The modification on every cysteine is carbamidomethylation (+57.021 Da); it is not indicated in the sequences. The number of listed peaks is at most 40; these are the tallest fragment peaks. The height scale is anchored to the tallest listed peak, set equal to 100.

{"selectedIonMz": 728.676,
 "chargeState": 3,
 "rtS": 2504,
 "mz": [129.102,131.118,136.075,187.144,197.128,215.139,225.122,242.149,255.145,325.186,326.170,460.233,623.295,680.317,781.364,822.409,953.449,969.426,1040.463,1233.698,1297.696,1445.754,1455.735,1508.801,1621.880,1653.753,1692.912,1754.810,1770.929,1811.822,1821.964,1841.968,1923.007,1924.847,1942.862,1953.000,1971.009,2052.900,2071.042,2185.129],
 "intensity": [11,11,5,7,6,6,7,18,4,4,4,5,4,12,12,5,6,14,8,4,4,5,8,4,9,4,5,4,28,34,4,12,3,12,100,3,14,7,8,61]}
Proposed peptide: LQMGTNRGASQAGMTGYGMPR, probability 99%
Modifications: none; Formula: C88H146N30O29S3; Share of listed intensity explained: 52%; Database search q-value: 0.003; Protein: Transgelin-2 (Tagln2, Q9WVA4); Position in protein: 176-196; Precursor neutral mass: 2183.006 Da; Order not fixed by the main ion series: L1-Q2, N6-Q11, G13-M14, G18-R21
Ion assignments: y4 460.23; y5 623.30; y6 680.32; y7 781.36; y9 969.43; y10 1040.46; y16 1653.75; y17 1754.81; y18 1811.82; y19 1942.86; b2 242.15; y2-NH3 255.15; y19-H2O 1924.85; y20-H2O 2052.90; b2-NH3 225.12; Imm-Y 136.08

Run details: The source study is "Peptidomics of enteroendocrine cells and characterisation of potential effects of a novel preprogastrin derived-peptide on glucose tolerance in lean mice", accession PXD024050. This sample is of Mus musculus origin. The workflow contained no protease digestion step. The data come from Q Exactive.